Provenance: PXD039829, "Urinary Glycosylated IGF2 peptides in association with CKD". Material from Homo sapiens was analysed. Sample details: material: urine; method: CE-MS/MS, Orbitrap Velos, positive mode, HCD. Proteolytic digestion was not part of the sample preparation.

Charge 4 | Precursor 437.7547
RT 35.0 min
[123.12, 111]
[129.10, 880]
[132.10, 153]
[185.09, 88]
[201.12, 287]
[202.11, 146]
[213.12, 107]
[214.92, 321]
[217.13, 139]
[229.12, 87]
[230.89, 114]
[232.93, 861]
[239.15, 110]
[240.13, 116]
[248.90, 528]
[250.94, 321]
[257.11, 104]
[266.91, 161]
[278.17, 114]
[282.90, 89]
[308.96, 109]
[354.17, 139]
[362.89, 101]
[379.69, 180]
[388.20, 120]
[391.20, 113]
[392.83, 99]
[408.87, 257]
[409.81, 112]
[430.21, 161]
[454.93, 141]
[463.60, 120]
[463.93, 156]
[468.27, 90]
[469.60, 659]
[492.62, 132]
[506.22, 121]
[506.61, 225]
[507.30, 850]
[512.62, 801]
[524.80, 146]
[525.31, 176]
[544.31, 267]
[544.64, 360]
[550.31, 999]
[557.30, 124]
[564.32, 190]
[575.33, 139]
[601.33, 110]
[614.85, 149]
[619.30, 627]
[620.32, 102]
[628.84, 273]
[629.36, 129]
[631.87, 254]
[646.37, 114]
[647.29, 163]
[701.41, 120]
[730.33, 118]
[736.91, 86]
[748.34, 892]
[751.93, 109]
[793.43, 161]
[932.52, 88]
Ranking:
1. VETRTIVRFNRPFL, 99%
Modified residues: none | Mass error: +0.2 ppm | Share of listed intensity explained: 23% | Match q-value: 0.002 | Protein: Alpha-1-antichymotrypsin (SERPINA3, P01011) | Taxon: Homo sapiens | Measured neutral mass: 1746.990 Da
Explained peaks: 132.10 y1 | 201.12 a2 | 229.12 b2 | 507.30 y12 3+ | 524.80 y8 2+ | 525.31 y8 2+ isotope | 550.31 y13 3+ | 631.87 y10 2+ | 646.37 y5 | 701.41 y11-NH3 2+ | 751.93 y12-NH3 2+ | 793.43 y6 | 932.52 y7-NH3